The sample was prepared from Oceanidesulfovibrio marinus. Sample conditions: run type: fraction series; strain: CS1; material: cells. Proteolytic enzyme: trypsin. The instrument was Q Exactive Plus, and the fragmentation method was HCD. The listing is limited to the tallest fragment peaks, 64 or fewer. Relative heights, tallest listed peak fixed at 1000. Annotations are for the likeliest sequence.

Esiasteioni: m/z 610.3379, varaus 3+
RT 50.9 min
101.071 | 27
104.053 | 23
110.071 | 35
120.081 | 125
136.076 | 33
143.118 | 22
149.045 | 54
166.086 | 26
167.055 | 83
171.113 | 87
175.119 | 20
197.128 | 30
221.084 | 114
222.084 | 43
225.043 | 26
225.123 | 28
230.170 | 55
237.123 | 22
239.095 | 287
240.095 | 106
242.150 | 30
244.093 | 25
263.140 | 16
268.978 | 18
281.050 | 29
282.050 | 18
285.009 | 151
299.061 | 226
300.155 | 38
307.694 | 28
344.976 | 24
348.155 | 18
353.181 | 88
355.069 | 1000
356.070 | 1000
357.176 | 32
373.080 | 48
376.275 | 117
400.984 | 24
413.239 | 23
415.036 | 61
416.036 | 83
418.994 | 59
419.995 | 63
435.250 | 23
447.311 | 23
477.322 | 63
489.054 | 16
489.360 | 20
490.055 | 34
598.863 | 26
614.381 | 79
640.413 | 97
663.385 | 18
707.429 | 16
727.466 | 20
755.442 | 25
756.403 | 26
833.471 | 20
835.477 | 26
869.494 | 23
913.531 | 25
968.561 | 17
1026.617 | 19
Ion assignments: y1+ +K[TMT6plex] 376.28, y2+ +T 477.32, y3+ +H 614.38, y3++ 307.69, y4+ +I 727.47, y6+ +DA 913.53, y7+ +L 1026.62, y9++ +AV 598.86, y10++ +E 663.39, b2+ +LG 171.11, b3+ +A 242.15, b4+ +D 357.18, a2+ 143.12, H immonium 110.07, F immonium 120.08, whole tag 230.17
Possible sequences:
1) LGADFEAVLDAIHTK[TMT6plex] 90%
PTMs: a TMT 6/10/11-plex tag on K15
Formula: C80[13C]4H134N19[15N]O25
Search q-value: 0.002
Source protein: Elongation factor G (fusA, A0A6P1ZMF2)
Location: 143-157
Organism: Oceanidesulfovibrio marinus
Precursor neutral mass: 1827.992 Da
Order taken from the database: L1-G2, A7-V8, D10-A11